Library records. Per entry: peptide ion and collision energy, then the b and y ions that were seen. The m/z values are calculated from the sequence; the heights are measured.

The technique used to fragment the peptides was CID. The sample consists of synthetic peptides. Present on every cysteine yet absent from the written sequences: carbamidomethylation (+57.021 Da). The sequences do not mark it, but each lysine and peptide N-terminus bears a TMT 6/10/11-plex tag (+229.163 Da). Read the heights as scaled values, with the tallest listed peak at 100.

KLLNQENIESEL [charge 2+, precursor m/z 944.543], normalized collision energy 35
587.4281 (I=11) = b1
592.8738 (I=15) = b6++
649.8953 (I=51) = b7++
700.5121 (I=10) = b2
704.3461 (I=4) = y6
706.4373 (I=47) = b8++
770.9586 (I=100) = b9++
813.5963 (I=21) = b3
814.4746 (I=47) = b10++
878.9959 (I=74) = b11++
927.6392 (I=20) = b4
1055.6978 (I=4) = b5
1075.4902 (I=1) = y9
1184.7404 (I=7) = b6
1298.7832 (I=4) = b7
1301.6583 (I=1) = y11
1411.8673 (I=4) = b8
1540.9099 (I=2) = b9

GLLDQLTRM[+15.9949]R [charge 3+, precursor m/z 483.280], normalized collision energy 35
175.1190 (I=3) = y1
322.1544 (I=1) = y2
400.2757 (I=7) = b2
410.7265 (I=100) = y6++
468.2400 (I=6) = y7++
513.3598 (I=8) = b3
524.7820 (I=1) = y8++
563.8427 (I=8) = b8++
579.3032 (I=1) = y4
628.3867 (I=93) = b4
637.3604 (I=7) = b9++
756.4453 (I=8) = b5

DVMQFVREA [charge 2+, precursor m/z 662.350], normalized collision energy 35
219.0975 (I=2) = y2
345.1971 (I=40) = b1
375.1987 (I=6) = y3
444.2656 (I=22) = b2
474.2671 (I=6) = y4
553.3049 (I=100) = b7++
575.3060 (I=26) = b3
617.8262 (I=52) = b8++
621.3355 (I=14) = y5
703.3646 (I=55) = b4
749.3940 (I=13) = y6
850.4330 (I=49) = b5
880.4346 (I=29) = y7
949.5015 (I=35) = b6
979.5030 (I=46) = y8

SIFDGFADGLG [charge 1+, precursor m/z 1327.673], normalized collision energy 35
430.2863 (I=3) = b2
577.3547 (I=5) = b3
692.3817 (I=70) = b4
749.4031 (I=6) = b5
896.4716 (I=17) = b6
967.5087 (I=14) = b7
1082.5356 (I=100) = b8
1139.5570 (I=16) = b9
1252.6411 (I=38) = b10

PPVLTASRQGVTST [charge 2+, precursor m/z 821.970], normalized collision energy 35
327.2230 (I=3) = b1
504.2594 (I=9) = y10++
523.3442 (I=42) = b3
526.3267 (I=30) = b8++
560.8015 (I=9) = y11++
590.3560 (I=12) = b9++
592.2937 (I=6) = y6
610.3357 (I=42) = y12++
618.8668 (I=18) = b10++
636.4282 (I=70) = b4
658.8621 (I=3) = y13++
668.4009 (I=55) = b11++
718.9248 (I=67) = b12++
737.4759 (I=42) = b5
748.3948 (I=61) = y7
762.4408 (I=100) = b13++
808.5130 (I=24) = b6
835.4268 (I=21) = y8
895.5450 (I=18) = b7
906.4639 (I=30) = y9
1007.5116 (I=58) = y10
1051.6461 (I=9) = b8
1120.5957 (I=42) = y11
1219.6641 (I=15) = y12
1316.7168 (I=85) = y13
1335.7946 (I=6) = b11

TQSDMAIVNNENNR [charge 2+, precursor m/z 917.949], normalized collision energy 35
289.1619 (I=2) = y2
331.2179 (I=6) = b1
403.2048 (I=13) = y3
459.2765 (I=13) = b2
532.2474 (I=4) = y4
546.3085 (I=4) = b3
587.7853 (I=4) = y10++
645.2988 (I=4) = y11++
646.2903 (I=15) = y5
661.3354 (I=100) = b4
688.8148 (I=13) = y12++
760.3333 (I=17) = y6
792.3759 (I=13) = b5
859.4017 (I=34) = y7
863.4130 (I=49) = b6
972.4857 (I=17) = y8
976.4971 (I=49) = b7
1043.5228 (I=11) = y9
1075.5656 (I=34) = b8
1174.5634 (I=77) = y10
1189.6084 (I=11) = b9
1289.5903 (I=6) = y11
1303.6514 (I=6) = b10
1376.6223 (I=13) = y12
1432.6940 (I=11) = b11
1504.6809 (I=19) = y13
1546.7369 (I=2) = b12
1660.7798 (I=17) = b13

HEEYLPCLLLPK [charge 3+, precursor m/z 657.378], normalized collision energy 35
376.2757 (I=1) = y1
473.3285 (I=67) = y2
535.3357 (I=8) = y7++
579.7762 (I=4) = b7++
586.4125 (I=10) = y3
636.3182 (I=18) = b8++
692.8602 (I=78) = b9++
699.4966 (I=4) = y4
749.4023 (I=100) = b10++
901.4617 (I=11) = b5

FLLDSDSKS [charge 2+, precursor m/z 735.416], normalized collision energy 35
376.7030 (I=2) = y5++
377.2386 (I=32) = b1
463.3078 (I=8) = y2
490.3227 (I=39) = b2
550.3398 (I=89) = y3
603.4067 (I=19) = b3
665.3668 (I=9) = y4
682.8950 (I=48) = b8++
718.4337 (I=100) = b4
752.3987 (I=73) = y5
805.4657 (I=5) = b5
867.4257 (I=26) = y6
920.4927 (I=67) = b6
980.5098 (I=26) = y7
1007.5247 (I=4) = b7
1093.5939 (I=23) = y8

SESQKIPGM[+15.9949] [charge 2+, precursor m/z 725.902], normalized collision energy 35
317.2022 (I=1) = b1
320.1275 (I=9) = y3
433.2115 (I=1) = y4
446.2448 (I=4) = b2
509.8003 (I=20) = b5++
533.2769 (I=1) = b3
566.3423 (I=100) = b6++
614.8687 (I=4) = b7++
643.3795 (I=14) = b8++
661.3354 (I=6) = b4
790.4694 (I=2) = y5
1005.5601 (I=4) = y7
1018.5933 (I=6) = b5
1131.6774 (I=25) = b6
1134.6027 (I=1) = y8
1228.7301 (I=1) = b7

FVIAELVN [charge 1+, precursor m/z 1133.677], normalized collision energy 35
377.2386 (I=3) = b1
476.3070 (I=7) = b2
589.3911 (I=10) = b3
660.4282 (I=11) = b4
789.4708 (I=36) = b5
902.5549 (I=67) = b6
1001.6233 (I=100) = b7

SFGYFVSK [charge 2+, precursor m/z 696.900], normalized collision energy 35
317.2022 (I=36) = b1
376.2757 (I=100) = y1
436.7576 (I=12) = y5++
463.3078 (I=68) = y2
464.2707 (I=36) = b2
521.2921 (I=25) = b3
538.8026 (I=2) = y7++
562.3762 (I=44) = y3
684.3555 (I=32) = b4
709.4446 (I=50) = y4
831.4238 (I=49) = b5
872.5079 (I=24) = y5
929.5294 (I=59) = y6
930.4922 (I=77) = b6
1017.5243 (I=50) = b7
1076.5978 (I=35) = y7